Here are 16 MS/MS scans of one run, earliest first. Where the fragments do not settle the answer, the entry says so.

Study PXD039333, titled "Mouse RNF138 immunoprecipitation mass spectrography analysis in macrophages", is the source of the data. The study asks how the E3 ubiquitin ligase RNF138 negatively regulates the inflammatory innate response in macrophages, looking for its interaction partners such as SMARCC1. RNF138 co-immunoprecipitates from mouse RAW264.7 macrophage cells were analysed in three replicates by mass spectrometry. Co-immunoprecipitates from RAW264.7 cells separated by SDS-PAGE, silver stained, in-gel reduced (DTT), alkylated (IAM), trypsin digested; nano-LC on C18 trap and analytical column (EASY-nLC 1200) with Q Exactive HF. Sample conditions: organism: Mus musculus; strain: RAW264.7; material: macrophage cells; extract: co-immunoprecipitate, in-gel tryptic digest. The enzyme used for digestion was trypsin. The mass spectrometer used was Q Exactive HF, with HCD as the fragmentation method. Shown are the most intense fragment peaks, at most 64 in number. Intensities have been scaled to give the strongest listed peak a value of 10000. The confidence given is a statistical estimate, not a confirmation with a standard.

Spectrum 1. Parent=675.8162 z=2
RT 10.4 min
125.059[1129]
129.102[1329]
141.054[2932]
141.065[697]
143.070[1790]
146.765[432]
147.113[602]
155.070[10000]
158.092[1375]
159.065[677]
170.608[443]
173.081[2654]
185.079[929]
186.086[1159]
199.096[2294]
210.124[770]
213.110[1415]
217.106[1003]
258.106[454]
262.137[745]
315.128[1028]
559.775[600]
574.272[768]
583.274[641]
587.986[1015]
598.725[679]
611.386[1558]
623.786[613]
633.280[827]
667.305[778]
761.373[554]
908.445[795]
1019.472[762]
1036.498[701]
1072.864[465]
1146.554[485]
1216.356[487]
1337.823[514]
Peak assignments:
- y1 +K, 147.11
- y2 +D, 262.14
- y5 +D[+57.0215]QA, 633.28
- y6 +K, 761.37
- y7 +F, 908.45
- y8 +Q, 1036.50
- y9++ +E, 583.27
- b2 +NA, 186.09
- b3 +E, 315.13
- y1-H2O, 129.10
- y8-NH3, 1019.47
- y9-H2O++, 574.27
- a2, 158.09
- p-NH3++, 667.31
Best hit: NAEQFKD[+57.0215]QADK 0.65; NAEQFKDQAD[+57.0215]K 0.10

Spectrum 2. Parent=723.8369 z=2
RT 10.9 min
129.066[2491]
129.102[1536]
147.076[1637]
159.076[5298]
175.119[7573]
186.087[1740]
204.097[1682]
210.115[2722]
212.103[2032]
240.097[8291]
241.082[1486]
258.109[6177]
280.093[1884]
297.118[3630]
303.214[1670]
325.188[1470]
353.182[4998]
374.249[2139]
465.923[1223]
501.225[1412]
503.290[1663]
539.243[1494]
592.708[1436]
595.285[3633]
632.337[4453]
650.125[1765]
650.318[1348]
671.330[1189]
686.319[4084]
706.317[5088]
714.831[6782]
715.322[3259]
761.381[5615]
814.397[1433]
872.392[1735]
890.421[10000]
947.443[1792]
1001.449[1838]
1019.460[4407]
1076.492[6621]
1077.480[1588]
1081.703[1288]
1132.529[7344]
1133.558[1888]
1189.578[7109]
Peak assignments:
- y1 +R, 175.12
- y2 +K, 303.21
- y3 +A, 374.25
- y4 +E, 503.29
- y5 +E, 632.34
- y6 +E, 761.38
- y7 +E, 890.42
- y8 +E[+57.0215], 1076.49
- y9 +L, 1189.58
- y9++, 595.29
- b2 +EQ, 258.11
- y10-H2O++, 650.32
- b2-H2O, 240.10
- b2-NH3, 241.08
- b3-H2O, 353.18
- b4-H2O, 539.24
- p-H2O++, 714.83
- p-NH3++, 715.32
- y8 isotope, 1077.48
Best hit: EQLE[+57.0215]EEEEAKR 0.75

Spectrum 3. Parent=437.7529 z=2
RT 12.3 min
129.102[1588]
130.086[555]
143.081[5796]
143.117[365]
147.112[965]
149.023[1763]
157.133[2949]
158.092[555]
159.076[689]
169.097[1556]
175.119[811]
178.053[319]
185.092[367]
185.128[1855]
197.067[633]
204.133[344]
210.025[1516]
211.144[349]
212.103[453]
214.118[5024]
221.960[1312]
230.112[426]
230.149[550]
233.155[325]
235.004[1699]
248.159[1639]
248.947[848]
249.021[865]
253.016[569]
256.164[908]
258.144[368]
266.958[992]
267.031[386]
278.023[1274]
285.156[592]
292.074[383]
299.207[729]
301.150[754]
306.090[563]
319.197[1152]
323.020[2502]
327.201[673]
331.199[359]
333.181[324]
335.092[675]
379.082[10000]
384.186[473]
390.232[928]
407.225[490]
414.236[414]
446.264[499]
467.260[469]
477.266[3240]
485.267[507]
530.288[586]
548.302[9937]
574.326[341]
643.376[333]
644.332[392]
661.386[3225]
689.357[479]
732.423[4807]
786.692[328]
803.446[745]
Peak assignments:
- y1 +K, 147.11
- y2 +T, 248.16
- y3 +A, 319.20
- y4 +A, 390.23
- y5 +S, 477.27
- y6 +A, 548.30
- y7 +L, 661.39
- y7++, 331.20
- y8 +A, 732.42
- b2 +AA, 143.08
- b3 +A, 214.12
- b4 +L, 327.20
- b6 +AS, 485.27
- y1-H2O, 129.10
- y1-NH3, 130.09
- y2-H2O, 230.15
- y6-H2O, 530.29
- y7-H2O, 643.38
- b6-H2O, 467.26
- a4, 299.21
- internal AL-CO, 157.13
- internal AS, 159.08
- internal AL, 185.13
- internal ASA-H2O, 212.10
- internal ASA, 230.11
- internal AAL, 256.16
- internal ASAA, 301.15
Best hit: AAALASAATK 0.99
Mods: none; Bonds covered: 8 of 9; Cleavage: one end was not made by the enzyme

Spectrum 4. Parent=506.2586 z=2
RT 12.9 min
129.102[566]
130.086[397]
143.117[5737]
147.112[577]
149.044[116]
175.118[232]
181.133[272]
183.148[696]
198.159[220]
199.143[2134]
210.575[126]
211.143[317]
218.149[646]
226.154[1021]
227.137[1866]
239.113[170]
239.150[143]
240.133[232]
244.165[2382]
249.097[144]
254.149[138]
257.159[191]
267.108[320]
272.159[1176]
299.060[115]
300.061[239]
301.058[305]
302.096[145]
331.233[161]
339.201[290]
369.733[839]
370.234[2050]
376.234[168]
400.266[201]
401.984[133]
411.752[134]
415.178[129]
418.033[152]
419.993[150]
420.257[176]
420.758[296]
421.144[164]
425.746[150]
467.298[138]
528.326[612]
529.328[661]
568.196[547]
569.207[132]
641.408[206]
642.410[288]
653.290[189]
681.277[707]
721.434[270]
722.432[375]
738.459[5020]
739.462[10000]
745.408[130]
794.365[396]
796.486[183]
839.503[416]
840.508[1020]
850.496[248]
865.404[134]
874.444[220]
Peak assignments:
- y1 +K, 147.11
- y2 +A, 218.15
- y3 +L, 331.23
- y6 +D[+57.0215]EL, 745.41
- y7 +E, 874.44
- b2 +HE, 267.11
- b4 +D[+57.0215]E, 568.20
- b5 +L, 681.28
- b6 +L, 794.37
- b7 +A, 865.40
- y1-H2O, 129.10
- y1-NH3, 130.09
- b2-H2O, 249.10
- b3-H2O, 421.14
- a2, 239.11
- a5, 653.29
- b4 isotope, 569.21
Best hit: HED[+57.0215]ELLAK 0.35

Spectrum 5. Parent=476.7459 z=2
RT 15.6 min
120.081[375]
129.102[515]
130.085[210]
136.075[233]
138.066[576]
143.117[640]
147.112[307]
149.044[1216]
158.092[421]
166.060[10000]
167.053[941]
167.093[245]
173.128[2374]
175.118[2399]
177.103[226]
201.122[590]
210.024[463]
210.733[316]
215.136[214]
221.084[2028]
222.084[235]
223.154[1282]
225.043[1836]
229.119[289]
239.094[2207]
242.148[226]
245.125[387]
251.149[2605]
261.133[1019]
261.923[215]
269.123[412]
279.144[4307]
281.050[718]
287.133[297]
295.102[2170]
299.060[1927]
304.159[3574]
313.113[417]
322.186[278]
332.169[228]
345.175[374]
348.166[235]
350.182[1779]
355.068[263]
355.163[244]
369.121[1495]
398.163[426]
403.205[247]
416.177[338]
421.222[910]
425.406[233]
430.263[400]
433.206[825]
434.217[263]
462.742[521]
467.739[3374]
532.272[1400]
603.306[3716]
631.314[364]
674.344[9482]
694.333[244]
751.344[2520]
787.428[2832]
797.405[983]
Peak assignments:
- y1 +R, 175.12
- y2 +E, 304.16
- y3 +E, 433.21
- y4 +V, 532.27
- y5 +A, 603.31
- y6 +A, 674.34
- y7 +L, 787.43
- b1 +[+27.9949]-H, 166.06
- b2 +L, 279.14
- b3 +A, 350.18
- b4 +A, 421.22
- y1-NH3, 158.09
- y2-NH3, 287.13
- y3-NH3, 416.18
- b2-H2O, 261.13
- b3-H2O, 332.17
- b4-H2O, 403.21
- b6-H2O, 631.31
- a1, 138.07
- a2, 251.15
- a3, 322.19
- p-H2O++, 467.74
- internal VE-CO, 201.12
- internal VE, 229.12
- internal AAV, 242.15
- y3 isotope, 434.22
Best hit: [+27.9949]-HLAAVEER 0.90
Mods: formylation on the N-terminus; Bonds covered: 7 of 7

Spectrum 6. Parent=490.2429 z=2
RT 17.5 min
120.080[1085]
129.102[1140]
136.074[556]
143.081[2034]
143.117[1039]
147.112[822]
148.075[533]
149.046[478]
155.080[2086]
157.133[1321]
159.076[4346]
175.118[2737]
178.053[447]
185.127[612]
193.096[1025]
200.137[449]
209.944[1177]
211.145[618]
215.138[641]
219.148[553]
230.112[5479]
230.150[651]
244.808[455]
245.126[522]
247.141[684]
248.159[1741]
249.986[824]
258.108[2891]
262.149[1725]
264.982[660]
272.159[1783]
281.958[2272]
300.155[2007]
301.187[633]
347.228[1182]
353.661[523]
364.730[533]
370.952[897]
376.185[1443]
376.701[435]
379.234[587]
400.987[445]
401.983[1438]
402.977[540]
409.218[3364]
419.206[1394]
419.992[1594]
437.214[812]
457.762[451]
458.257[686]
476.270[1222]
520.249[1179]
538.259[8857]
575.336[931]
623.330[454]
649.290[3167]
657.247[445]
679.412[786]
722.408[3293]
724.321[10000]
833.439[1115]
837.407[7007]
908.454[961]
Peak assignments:
- y1 +R, 175.12
- y2 +S, 262.15
- y3 +F, 409.22
- y4 +E, 538.26
- y5 +E[+57.0215], 724.32
- y6 +L, 837.41
- y6++, 419.21
- b2 +AA, 143.08
- y2-NH3, 245.13
- y4-H2O, 520.25
- y5-H2O++, 353.66
- internal AL-CO, 157.13
- internal AL, 185.13
- internal LE[+57.0215]-CO, 272.16
- internal LE[+57.0215], 300.16
- F immonium, 120.08
Best hit: AALE[+57.0215]EFSR 0.40

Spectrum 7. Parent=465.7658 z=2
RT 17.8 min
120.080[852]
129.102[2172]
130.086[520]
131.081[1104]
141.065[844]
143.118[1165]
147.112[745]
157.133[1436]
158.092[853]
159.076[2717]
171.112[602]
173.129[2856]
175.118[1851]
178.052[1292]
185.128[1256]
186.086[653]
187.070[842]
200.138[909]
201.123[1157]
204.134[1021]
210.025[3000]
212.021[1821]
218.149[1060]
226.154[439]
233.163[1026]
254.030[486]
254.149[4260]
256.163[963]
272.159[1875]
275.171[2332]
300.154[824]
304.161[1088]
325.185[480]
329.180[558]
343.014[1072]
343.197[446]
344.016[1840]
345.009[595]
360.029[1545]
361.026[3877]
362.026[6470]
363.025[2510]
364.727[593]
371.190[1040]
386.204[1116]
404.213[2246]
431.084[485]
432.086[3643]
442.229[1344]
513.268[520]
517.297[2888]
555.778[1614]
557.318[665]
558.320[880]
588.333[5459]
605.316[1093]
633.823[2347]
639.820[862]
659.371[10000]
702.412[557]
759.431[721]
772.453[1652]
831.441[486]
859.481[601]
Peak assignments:
- y1 +K, 147.11
- y2 +A, 218.15
- y3 +E[+57.0215], 404.21
- y4 +L, 517.30
- y5 +A, 588.33
- y6 +A, 659.37
- y7 +I, 772.45
- y8 +S, 859.48
- b2 +AS, 159.08
- b3 +I, 272.16
- b4 +A, 343.20
- y1-H2O, 129.10
- y1-NH3, 130.09
- y2-H2O, 200.14
- y2-NH3, 201.12
- y3-H2O, 386.20
- b2-H2O, 141.07
- b3-H2O, 254.15
- b4-H2O, 325.19
- a2, 131.08
- internal IAA, 256.16
- internal ALE[+57.0215], 371.19
- internal AALE[+57.0215], 442.23
Best hit: ASIAALE[+57.0215]AK 0.75

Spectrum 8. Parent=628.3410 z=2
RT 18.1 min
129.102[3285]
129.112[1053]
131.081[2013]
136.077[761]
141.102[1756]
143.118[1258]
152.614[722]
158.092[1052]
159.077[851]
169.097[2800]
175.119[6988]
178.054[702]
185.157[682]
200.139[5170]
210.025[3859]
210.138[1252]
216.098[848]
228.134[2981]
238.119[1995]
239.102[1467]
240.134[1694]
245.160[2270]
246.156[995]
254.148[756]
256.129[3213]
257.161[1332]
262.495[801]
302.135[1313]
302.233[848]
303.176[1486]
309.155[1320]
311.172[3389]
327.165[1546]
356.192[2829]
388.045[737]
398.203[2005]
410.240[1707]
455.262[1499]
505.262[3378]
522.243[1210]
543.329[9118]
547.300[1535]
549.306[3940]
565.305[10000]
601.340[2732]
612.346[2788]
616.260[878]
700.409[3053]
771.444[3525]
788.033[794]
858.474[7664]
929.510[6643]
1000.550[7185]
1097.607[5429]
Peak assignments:
- y1 +R, 175.12
- y2 +A, 246.16
- y3 +G, 303.18
- y6 +NLA, 601.34
- y7 +V, 700.41
- y8 +A, 771.44
- y9 +S, 858.47
- y10 +A, 929.51
- y11 +A, 1000.55
- y12 +P, 1097.61
- y12++, 549.31
- b1 +[+57.0215]-T, 159.08
- b2 +P, 256.13
- b3 +A, 327.17
- b4 +A, 398.20
- y1-NH3, 158.09
- b2-H2O, 238.12
- b3-H2O, 309.16
- a1, 131.08
- a2, 228.13
- internal PA-CO, 141.10
- internal PA, 169.10
- internal PAA, 240.13
- internal NLAG, 356.19
- R immonium, 129.11
Best hit: [+57.0215]-TPAASAVNLAGAR 0.85
Mods: carbamidomethylation on the N-terminus; Bonds covered: 10 of 12

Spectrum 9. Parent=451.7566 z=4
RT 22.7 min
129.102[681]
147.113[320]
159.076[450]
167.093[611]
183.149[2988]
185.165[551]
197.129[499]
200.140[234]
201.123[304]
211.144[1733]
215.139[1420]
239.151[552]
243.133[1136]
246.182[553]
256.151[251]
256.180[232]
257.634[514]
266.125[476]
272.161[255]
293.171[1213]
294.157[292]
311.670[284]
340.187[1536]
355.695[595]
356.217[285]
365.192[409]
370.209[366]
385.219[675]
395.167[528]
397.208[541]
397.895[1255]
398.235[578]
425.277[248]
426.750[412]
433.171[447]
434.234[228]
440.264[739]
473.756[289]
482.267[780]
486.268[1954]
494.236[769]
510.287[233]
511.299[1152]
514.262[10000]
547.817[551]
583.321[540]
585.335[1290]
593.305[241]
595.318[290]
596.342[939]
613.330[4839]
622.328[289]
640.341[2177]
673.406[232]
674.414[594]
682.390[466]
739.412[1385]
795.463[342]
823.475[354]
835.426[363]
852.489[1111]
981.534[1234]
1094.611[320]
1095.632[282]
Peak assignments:
- y1 +K, 147.11
- y2 +V, 246.18
- y3 +H[+57.0215], 440.26
- y4 +A, 511.30
- y4++, 256.15
- y5 +E, 640.34
- y6 +V, 739.41
- y6++, 370.21
- y7 +L, 852.49
- y7++, 426.75
- y8 +E, 981.53
- y9 +L, 1094.61
- y9++, 547.82
- y10++ +P, 596.34
- y10+++, 397.90
- b2 +VR, 256.18
- b3 +E, 385.22
- b4 +E, 514.26
- b4++, 257.63
- b5 +V, 613.33
- b6++ +P, 355.70
- b7 +L, 823.48
- y1-H2O, 129.10
- y5-H2O, 622.33
- y5-H2O++, 311.67
- y8-H2O++, 482.27
- b2-NH3, 239.15
- b5-H2O, 595.32
- a4, 486.27
- a5, 585.34
- a7, 795.46
- internal PL-CO, 183.15
- internal VP, 197.13
- internal PL, 211.14
- internal LE-CO, 215.14
- internal LE, 243.13
- internal AH[+57.0215], 266.13
- internal H[+57.0215]V, 294.16
- internal PLE, 340.19
- internal LEL, 356.22
- internal AH[+57.0215]V, 365.19
- internal EAH[+57.0215], 395.17
- internal VEAH[+57.0215], 494.24
- y10+++ isotope, 398.24
- y9 isotope, 1095.63
Best hit: VREEVPLELVEAH[+57.0215]VK 0.90
Mods: carbamidomethylation on H13; Bonds covered: 13 of 14

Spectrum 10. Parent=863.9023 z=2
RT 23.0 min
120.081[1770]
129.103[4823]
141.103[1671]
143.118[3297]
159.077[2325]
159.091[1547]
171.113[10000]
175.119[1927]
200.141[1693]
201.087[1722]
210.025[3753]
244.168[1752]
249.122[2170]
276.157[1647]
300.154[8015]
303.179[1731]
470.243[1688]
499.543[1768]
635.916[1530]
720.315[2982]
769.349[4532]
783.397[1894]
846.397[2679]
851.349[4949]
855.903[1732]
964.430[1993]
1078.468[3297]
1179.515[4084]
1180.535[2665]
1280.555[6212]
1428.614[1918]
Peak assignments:
- y2 +EK, 276.16
- y5 +E[+57.0215]EE, 720.32
- y6 +M, 851.35
- y7 +L, 964.43
- y8 +N, 1078.47
- y9 +T, 1179.52
- y10 +T, 1280.56
- b2 +VA, 171.11
- b3 +E, 300.15
- y1-H2O, 129.10
- a2, 143.12
- internal AE, 201.09
- internal FT, 249.12
- F immonium, 120.08
- y9 isotope, 1180.54
Best hit: VAEFTTNLME[+57.0215]EEEK 0.10; VAEFTTNLMEE[+57.0215]EEK 0.10; VAEFTTNLMEEE[+57.0215]EK 0.10

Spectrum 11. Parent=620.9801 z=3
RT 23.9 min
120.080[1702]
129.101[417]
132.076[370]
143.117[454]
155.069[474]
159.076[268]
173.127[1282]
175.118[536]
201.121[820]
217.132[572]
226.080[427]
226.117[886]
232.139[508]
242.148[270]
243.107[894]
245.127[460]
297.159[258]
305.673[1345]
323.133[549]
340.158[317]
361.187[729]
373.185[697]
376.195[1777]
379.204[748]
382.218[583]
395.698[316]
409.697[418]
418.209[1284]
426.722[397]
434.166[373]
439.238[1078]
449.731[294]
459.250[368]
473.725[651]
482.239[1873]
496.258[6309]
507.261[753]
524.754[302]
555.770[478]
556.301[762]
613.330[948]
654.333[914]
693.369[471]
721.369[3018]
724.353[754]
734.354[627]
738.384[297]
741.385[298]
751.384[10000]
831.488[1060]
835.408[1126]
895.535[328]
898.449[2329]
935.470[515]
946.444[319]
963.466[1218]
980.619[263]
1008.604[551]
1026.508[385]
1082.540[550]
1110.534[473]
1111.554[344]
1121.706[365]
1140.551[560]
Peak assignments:
- y1 +R, 175.12
- y2 +G, 232.14
- y3 +F, 379.20
- y4 +Q, 507.26
- y5 +F, 654.33
- y6 +P, 751.38
- y6++, 376.20
- y7 +F, 898.45
- y7++, 449.73
- y8 +Q, 1026.51
- y9 +N, 1140.55
- b3 +[+57.0215]-RPA, 382.22
- b4 +G, 439.24
- b5 +G, 496.26
- b6++ +P, 297.16
- b7 +Q, 721.37
- b7++, 361.19
- b8 +N, 835.41
- b8++, 418.21
- b9 +Q, 963.47
- b9++, 482.24
- b10 +F, 1110.53
- b10++, 555.77
- y6-NH3, 734.35
- b8-NH3++, 409.70
- b9-NH3, 946.44
- b9-NH3++, 473.73
- a7, 693.37
- a9, 935.47
- a10, 1082.54
- internal FP-CO, 217.13
- internal PQ, 226.12
- internal QN, 243.11
- internal FP, 245.13
- internal PQN, 340.16
- internal QFP, 373.19
- F immonium, 120.08
- b10 isotope, 1111.55
Best hit: [+57.0215]-RPAGGPQNQFPFQFGR 0.65

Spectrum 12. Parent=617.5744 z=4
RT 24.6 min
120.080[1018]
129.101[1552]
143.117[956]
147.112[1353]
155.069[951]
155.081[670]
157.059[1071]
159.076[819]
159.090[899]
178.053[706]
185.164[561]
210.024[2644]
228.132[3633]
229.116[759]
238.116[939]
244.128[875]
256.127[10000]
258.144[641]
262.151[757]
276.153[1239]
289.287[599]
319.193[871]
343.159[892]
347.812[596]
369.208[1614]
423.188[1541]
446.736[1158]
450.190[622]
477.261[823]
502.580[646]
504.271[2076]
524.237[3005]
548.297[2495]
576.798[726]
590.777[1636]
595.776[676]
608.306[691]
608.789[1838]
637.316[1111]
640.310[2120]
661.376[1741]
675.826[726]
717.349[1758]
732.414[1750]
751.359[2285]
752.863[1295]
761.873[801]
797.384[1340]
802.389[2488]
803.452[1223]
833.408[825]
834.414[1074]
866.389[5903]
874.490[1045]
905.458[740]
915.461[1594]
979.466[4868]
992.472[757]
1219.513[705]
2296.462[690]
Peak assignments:
- y1 +K, 147.11
- y3 +AT, 319.19
- y5 +SA, 477.26
- y6 +A, 548.30
- y7 +L, 661.38
- y8 +A, 732.41
- y9 +A, 803.45
- y10 +A, 874.49
- b10++, 590.78
- b11++ +V, 640.31
- b12++ +A, 675.83
- b14++ +TA, 761.87
- b15++ +A, 797.38
- y1-H2O, 129.10
- b13-H2O++, 717.35
- b14-H2O++, 752.86
- internal ATA, 244.13
- internal VEH[+57.0215], 423.19
- internal H[+57.0215]EIS, 524.24
Best hit: KVEH[+57.0215]EISEGNVATAAAAALASAATK 0.30; KVE[+57.0215]HEISEGNVATAAAAALASAATK 0.15; KVEHEISE[+57.0215]GNVATAAAAALASAATK 0.10; KVEHE[+57.0215]ISEGNVATAAAAALASAATK 0.10

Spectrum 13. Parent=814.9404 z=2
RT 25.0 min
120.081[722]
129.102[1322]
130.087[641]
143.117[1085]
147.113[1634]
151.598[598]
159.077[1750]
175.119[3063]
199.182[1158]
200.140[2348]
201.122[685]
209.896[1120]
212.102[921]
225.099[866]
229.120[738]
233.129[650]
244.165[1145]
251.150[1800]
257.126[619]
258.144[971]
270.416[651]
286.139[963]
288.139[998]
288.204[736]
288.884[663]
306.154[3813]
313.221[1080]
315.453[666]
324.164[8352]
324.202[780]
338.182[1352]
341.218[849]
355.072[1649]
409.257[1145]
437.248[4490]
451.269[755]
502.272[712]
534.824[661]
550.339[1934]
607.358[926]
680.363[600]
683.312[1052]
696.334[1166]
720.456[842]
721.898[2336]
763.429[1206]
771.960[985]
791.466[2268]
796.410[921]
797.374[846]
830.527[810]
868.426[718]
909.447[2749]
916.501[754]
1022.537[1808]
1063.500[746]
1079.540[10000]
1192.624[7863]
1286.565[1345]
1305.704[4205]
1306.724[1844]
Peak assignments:
- y1 +R, 175.12
- y5, 696.33
- y7 +NV, 909.45
- y8 +I, 1022.54
- y9 +G, 1079.54
- y10 +L, 1192.62
- y11 +L, 1305.70
- y12++ +H, 721.90
- b3 +VSH, 324.16
- b4 +L, 437.25
- b5 +L, 550.34
- b6 +G, 607.36
- b7 +I, 720.46
- b3-H2O, 306.15
- b9-NH3, 916.50
- a4, 409.26
- internal VT, 201.12
- internal SH, 225.10
- internal HL, 251.15
- internal SHL, 338.18
- internal SHLL, 451.27
- F immonium, 120.08
- y11 isotope, 1306.72
Best hit: VSHLLGINVTD[+57.0215]FTR 0.70

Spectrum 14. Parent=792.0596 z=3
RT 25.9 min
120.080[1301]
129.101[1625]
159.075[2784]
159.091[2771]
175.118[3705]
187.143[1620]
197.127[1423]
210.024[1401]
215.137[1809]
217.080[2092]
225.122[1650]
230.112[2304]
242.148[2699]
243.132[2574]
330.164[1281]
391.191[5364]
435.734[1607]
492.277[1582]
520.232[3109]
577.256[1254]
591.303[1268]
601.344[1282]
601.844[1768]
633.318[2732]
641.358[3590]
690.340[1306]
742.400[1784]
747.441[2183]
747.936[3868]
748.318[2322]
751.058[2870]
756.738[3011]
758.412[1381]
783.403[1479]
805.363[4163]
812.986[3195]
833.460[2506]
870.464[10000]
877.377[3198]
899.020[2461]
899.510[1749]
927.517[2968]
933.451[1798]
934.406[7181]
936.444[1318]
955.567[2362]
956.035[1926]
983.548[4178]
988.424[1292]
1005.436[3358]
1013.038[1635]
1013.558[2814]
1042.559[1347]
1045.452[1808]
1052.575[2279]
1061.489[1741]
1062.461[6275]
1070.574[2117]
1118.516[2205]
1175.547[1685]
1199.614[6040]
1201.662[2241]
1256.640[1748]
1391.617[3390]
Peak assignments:
- y1 +R, 175.12
- y3 +SE, 391.19
- y4 +E, 520.23
- y5 +L, 633.32
- y6 +D[+57.0215], 805.36
- y7 +E, 934.41
- y8 +Q, 1062.46
- y9 +L, 1175.55
- y11 +SE, 1391.62
- b5, 641.36
- b6 +T, 742.40
- b7 +Q, 870.46
- b7++, 435.73
- b8 +I, 983.55
- b8++, 492.28
- b9 +S, 1070.57
- b10 +E, 1199.61
- b9-H2O, 1052.58
- b10-H2O++, 591.30
- internal EL-CO, 215.14
- internal SE, 217.08
- internal EL-H2O, 225.12
- internal TQ, 230.11
- internal QI, 242.15
- internal EL, 243.13
- internal ISE, 330.16
Best hit: IRELETQISELQED[+57.0215]LESER 0.40; IRELETQISELQEDLE[+57.0215]SER 0.30

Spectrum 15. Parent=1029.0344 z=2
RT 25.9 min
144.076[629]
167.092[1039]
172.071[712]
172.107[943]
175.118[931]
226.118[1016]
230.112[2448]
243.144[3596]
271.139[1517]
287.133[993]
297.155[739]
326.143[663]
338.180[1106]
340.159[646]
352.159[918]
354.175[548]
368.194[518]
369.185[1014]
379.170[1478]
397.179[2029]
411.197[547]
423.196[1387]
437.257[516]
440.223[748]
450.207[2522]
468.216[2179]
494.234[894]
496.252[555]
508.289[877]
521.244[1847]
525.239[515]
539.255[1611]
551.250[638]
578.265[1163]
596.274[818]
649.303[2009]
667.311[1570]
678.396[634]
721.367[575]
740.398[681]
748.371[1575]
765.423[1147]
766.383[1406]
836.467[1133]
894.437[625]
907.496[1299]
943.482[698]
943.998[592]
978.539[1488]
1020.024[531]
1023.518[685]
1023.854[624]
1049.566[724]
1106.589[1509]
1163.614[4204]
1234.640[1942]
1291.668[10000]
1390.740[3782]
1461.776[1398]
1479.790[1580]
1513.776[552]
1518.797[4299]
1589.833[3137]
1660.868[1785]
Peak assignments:
- y1 +R, 175.12
- y2 +Y, 338.18
- y3 +V, 437.26
- y4 +A, 508.29
- y6 +GL, 678.40
- y7 +S, 765.42
- y8 +A, 836.47
- y9 +A, 907.50
- y10 +A, 978.54
- y11 +A, 1049.57
- y12 +G, 1106.59
- y13 +G, 1163.61
- y14 +A, 1234.64
- y15 +G, 1291.67
- y16 +V, 1390.74
- y17 +A, 1461.78
- y18 +G, 1518.80
- y19 +A, 1589.83
- y20 +A, 1660.87
- y23++ +PGA, 943.48
- b3 +GGG, 172.07
- b5 +PG, 326.14
- b6 +A, 397.18
- b7 +A, 468.22
- b8 +A, 539.26
- b9 +G, 596.27
- b10 +A, 667.31
- b11 +V, 766.38
- b13 +GA, 894.44
- b6-H2O, 379.17
- b7-H2O, 450.21
- b8-H2O, 521.24
- b9-H2O, 578.27
- b10-H2O, 649.30
- b11-H2O, 748.37
- a3, 144.08
- a6, 369.19
- a7, 440.22
- p-H2O++, 1020.02
- internal PGA, 226.12
- internal AAS, 230.11
- internal GAAA, 271.14
- internal AASG, 287.13
- internal PGAA, 297.16
- internal PGAAA, 368.19
- y23++ isotope, 944.00
Best hit: GGGPGAAAGAVGAGGAAAASGLAVYR 0.99
Mods: none; Bonds covered: 21 of 25; Cleavage: one end was not made by the enzyme

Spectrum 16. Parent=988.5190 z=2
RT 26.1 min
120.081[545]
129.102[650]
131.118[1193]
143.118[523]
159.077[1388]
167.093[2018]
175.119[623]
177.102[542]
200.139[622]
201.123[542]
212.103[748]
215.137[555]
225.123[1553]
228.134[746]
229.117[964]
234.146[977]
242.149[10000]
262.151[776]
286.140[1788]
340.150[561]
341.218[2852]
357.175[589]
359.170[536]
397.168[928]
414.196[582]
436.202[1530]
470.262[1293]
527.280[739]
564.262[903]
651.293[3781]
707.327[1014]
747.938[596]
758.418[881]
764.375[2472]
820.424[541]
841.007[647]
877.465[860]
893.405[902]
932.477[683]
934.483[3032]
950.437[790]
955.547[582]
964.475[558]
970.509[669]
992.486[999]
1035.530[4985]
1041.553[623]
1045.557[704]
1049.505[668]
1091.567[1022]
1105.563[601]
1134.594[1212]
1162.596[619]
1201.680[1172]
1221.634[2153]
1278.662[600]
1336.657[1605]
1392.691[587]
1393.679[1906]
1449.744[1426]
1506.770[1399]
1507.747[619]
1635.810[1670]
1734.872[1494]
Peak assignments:
- y2 +SK, 234.15
- y4 +SD, 436.20
- y5 +Q, 564.26
- y6 +S, 651.29
- y7 +L, 764.38
- y8 +L, 877.47
- y9 +G, 934.48
- y10 +T, 1035.53
- y11 +V, 1134.59
- y12 +S, 1221.63
- y13 +D[+57.0215], 1393.68
- y14 +L, 1506.77
- y15 +E, 1635.81
- y16 +V, 1734.87
- b2 +LQ, 242.15
- b3 +V, 341.22
- b4 +E, 470.26
- y1-H2O, 129.10
- b2-NH3, 225.12
- internal TG, 159.08
- internal QV-CO, 200.14
- internal VT, 201.12
- internal QV, 228.13
- internal VE, 229.12
- internal LD[+57.0215], 286.14
- internal QVE, 357.18
Best hit: LQVELD[+57.0215]SVTGLLSQSDSK 0.25; LQVE[+57.0215]LDSVTGLLSQSDSK 0.15